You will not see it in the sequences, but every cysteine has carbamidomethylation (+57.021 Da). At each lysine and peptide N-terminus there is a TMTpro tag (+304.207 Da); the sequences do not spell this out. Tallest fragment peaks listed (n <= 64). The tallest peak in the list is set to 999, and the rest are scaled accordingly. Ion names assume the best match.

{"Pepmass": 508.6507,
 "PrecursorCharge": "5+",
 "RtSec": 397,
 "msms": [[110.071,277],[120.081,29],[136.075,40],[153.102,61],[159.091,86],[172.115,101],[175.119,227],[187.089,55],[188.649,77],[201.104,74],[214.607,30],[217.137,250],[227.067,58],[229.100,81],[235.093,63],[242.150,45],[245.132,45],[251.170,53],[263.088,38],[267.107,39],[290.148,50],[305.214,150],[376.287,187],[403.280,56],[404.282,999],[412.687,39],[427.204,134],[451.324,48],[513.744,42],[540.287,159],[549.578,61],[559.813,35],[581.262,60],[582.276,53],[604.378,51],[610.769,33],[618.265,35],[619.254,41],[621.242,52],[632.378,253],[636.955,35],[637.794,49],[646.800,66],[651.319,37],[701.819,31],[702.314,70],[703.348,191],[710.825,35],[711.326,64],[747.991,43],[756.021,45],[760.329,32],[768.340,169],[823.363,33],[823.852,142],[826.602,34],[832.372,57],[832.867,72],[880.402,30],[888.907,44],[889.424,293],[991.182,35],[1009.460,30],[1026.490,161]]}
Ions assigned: 175.119 = y1, 290.148 = y2, 427.204 = y3, 540.287 = y4, 703.348 = y5, 889.424 = y6, 1026.490 = y7, 513.744 = y7^2, 582.276 = y8^2, 646.800 = y9^2, 710.825 = y10^2, 768.340 = y11^2, 832.372 = y12^2, 888.907 = y13^2, 404.282 = b1, 632.378 = b3, 1009.460 = y7-17, 637.794 = y9-18^2, 701.819 = y10-18^2, 702.314 = y10-17^2, 823.363 = y12-18^2, 823.852 = y12-17^2, 880.402 = y13-17^2, 376.287 = a1, 604.378 = a3, 201.104 = int. PM-28, 217.137 = int. ML-28, 229.100 = int. PM, 235.093 = int. MM-28, 242.150 = int. LQ, 245.132 = int. ML, 263.088 = int. MM, 267.107 = int. EH, 110.071 = imm H, 136.075 = imm Y, 159.091 = imm W, 305.214 = cleaved tag, 832.867 = y12^2 isotope
Putative IDs:
- VPMMLQDQEHHWYLHDR | 99%
Formula: C107[13C]7H168N30[15N]2O30S2; Theoretical neutral mass: 2538.2221 Da; Precursor error: -2.0 ppm; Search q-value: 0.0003; Species: Homo sapiens; Measured neutral mass: 2538.217 Da; Order not fixed by the main ion series: P2-M3

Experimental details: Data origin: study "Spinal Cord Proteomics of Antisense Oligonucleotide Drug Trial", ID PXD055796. Taxonomy: Homo sapiens. Conditions of this sample: run type: fraction series; material: spinal cord tissue; extract: high-pH reversed-phase peptide fraction; fraction: 87. Enzyme used for proteolysis: trypsin. The mass spectrometer used was Orbitrap Astral, with HCD as the fragmentation method.